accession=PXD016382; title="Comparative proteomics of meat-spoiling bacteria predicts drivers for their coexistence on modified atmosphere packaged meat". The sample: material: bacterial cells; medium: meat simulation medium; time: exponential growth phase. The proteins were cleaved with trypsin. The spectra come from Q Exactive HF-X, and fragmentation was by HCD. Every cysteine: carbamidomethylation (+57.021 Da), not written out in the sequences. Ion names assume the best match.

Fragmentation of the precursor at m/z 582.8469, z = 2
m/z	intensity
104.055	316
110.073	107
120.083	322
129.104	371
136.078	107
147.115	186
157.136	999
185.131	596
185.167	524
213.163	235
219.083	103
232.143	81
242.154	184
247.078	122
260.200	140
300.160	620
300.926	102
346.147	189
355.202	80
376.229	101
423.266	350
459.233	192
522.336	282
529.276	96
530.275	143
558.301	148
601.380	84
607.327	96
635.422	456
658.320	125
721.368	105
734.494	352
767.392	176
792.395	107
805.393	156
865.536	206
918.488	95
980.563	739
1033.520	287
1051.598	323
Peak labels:
m/z 147.115: y1+
m/z 260.200: y2+
m/z 423.266: y3+
m/z 522.336: y4+
m/z 635.422: y5+
m/z 734.494: y6+
m/z 865.536: y7+
m/z 980.563: y8+
m/z 1051.598: y9+
m/z 185.131: b2+
m/z 300.160: b3+
m/z 530.275: b5+
m/z 129.104: y1-H2O+
m/z 157.136: a2+
m/z 185.167: internal VI-CO
m/z 213.163: internal VI
m/z 219.083: internal DM-CO
m/z 247.078: internal DM
m/z 346.147: internal DMV
m/z 376.229: internal IVY
m/z 459.233: internal DMVI
m/z 104.055: Imm-M
m/z 136.078: Imm-Y
Interpretation: LADMVIVYLK (99%)
Modified residues: none | Molecular formula: C55H93N11O14S | Calculated monoisotopic mass: 1163.6624 Da | Precursor error: +14.4 ppm | Bonds covered: 9 of 9 | Protein's organism: Brochothrix thermosphacta | Order not fixed by the main ion series: none